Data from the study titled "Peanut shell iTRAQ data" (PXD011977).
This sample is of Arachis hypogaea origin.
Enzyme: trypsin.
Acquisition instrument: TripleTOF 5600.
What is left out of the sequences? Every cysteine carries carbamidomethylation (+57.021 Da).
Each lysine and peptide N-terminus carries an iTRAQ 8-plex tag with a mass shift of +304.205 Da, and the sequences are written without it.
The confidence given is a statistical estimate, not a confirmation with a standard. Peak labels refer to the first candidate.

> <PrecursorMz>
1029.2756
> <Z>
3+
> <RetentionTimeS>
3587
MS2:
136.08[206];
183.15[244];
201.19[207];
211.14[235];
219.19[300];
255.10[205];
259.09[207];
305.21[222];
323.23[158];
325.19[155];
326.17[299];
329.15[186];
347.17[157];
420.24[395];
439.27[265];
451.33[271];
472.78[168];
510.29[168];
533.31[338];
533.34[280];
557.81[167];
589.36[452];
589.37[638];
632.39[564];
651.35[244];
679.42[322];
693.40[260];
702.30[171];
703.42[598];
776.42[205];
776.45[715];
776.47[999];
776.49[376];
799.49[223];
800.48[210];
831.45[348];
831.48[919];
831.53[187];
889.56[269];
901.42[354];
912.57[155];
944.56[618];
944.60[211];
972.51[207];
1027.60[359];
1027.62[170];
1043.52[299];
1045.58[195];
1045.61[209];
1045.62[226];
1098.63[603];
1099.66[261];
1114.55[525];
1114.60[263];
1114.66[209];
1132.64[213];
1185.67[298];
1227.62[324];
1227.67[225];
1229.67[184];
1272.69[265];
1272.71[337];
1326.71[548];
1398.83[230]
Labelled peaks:
| m/z | ion |
|---|---|
| 451.33 | y1 |
| 679.42 | y3 |
| 776.47 | y4 |
| 889.56 | y5 |
| 589.36 | b3 |
| 799.49 | b5 |
| 912.57 | b6 |
| 1027.62 | b7 |
| 1098.63 | b8 |
| 1099.66 | y7-H2O |
| 305.21 | intact tag |
Best match: GVQPLLDAVVDYLPSPIDLPPMK
P(correct): 90%
PTMs: only the fixed ones
Calculated monoisotopic mass: 3084.7395 Da
Precursor mass error: +21.2 ppm
Intensity explained: 20%
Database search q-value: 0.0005
Neutral mass: 3084.805 Da
Order taken from the database: G1-Q3, P4-L5, V9-D18, P21-M22